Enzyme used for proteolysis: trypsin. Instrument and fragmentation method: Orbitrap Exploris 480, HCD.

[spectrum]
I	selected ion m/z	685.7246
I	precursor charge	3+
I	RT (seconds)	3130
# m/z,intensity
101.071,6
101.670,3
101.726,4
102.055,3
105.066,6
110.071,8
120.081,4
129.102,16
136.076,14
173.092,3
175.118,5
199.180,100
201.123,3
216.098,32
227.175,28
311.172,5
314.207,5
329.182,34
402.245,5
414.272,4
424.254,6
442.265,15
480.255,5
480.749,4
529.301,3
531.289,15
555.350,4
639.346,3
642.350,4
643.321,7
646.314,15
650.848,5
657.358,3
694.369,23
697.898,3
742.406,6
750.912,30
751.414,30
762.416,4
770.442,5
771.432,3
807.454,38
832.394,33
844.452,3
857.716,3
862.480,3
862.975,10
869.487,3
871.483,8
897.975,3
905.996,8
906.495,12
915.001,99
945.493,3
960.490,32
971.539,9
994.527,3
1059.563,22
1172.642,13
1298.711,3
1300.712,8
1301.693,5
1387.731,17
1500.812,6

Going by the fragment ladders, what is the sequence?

Precursor m/z 685.7246, charge 3+, neutral mass 2054.152 Da.

y ladder as read from the C-terminus, with water plus a proton (19.018) as the base:
y1 175.118: +156.100 = R
y3 402.245: +227.127 = a gap consistent with A + R, or L/I + N, or Q + V
y4 531.289: +129.044 = E
y5 646.314: +115.025 = D
y6 832.394: +186.080 = W
y7 960.490: +128.096 = K
y8 1059.563: +99.073 = V
y9 1172.642: +113.079 = L/I
y10 1300.712: +128.070 = Q
y11 1387.731: +87.019 = S
y12 1500.812: +113.081 = L/I
Mass difference, last y ion to MH+: 554.35 = a gap that this step does not resolve

b ions, from the N-terminus, starting at a proton (1.007):
b2 227.175: +226.168 = maybe L/I + L/I
b3 314.207: +87.032 = S
b4 442.265: +128.058 = Q
b5 555.350: +113.085 = L/I

These singly charged ions give only part of the sequence: [gap 226.168]SQLLSQLVKWDE[gap 227.127]R. Each L may be isoleucine.

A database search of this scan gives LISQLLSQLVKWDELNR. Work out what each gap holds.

The gap of 226.168 is LI, calculated 226.168.
The gap of 227.127 is LN, calculated 227.127.
Peptide mass: 2054.152 Da (calculated).

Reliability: 0.99
Fragment assignments:
175.118,y1
402.245,y3
531.289,y4
646.314,y5
832.394,y6
960.490,y7
480.749,y7++
1059.563,y8
1172.642,y9
1300.712,y10
650.848,y10++
1387.731,y11
694.369,y11++
1500.812,y12
750.912,y12++
807.454,y13++
871.483,y14++
915.001,y15++
971.539,y16++
227.175,b2
314.207,b3
442.265,b4
555.350,b5
862.480,y14-H2O++
862.975,y14-NH3++
905.996,y15-H2O++
424.254,b4-H2O
199.180,a2
414.272,a4
201.123,int. IS
216.098,int. SQ
311.172,int. ISQ-H2O
329.182,int. ISQ
101.071,imm. Q
102.055,imm. E
751.414,y12++ isotope
906.495,y15-H2O++ isotope